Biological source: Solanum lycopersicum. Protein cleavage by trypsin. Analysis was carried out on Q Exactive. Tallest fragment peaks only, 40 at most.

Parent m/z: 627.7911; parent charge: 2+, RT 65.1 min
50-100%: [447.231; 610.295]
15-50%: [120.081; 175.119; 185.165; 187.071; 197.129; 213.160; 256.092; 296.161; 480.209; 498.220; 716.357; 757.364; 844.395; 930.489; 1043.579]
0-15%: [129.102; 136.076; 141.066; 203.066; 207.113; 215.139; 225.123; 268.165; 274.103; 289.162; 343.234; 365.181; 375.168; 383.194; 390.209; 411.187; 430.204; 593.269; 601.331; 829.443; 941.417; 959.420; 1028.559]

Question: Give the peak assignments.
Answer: 175.12 -> y1, 289.16 -> y2, 390.21 -> y3, 447.23 -> y4, 610.30 -> y5, 757.36 -> y6, 844.40 -> y7, 959.42 -> y8, 225.12 -> b2, 296.16 -> b3, 411.19 -> b4, 498.22 -> b5, 430.20 -> y4-NH3, 593.27 -> y5-NH3, 941.42 -> y8-H2O, 207.11 -> b2-H2O, 197.13 -> a2, 268.17 -> a3, 383.19 -> a4, 187.07 -> AD internal, 203.07 -> DS internal, 256.09 -> ADS-H2O internal, 274.10 -> ADS internal, 120.08 -> imm F, 136.08 -> imm Y

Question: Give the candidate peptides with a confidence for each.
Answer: [Gln->pyro-Glu]-QLADSFYGTNR
Confidence: 99%
Likely co-fragmented peptide: VLLTLDGSNPVK, 2+, precursor 628.37. Ions: 213.16 -> b2, 343.23 -> y3, 601.33 -> y6, 716.36 -> y7, 829.44 -> y8, 930.49 -> y9, 1043.58 -> y10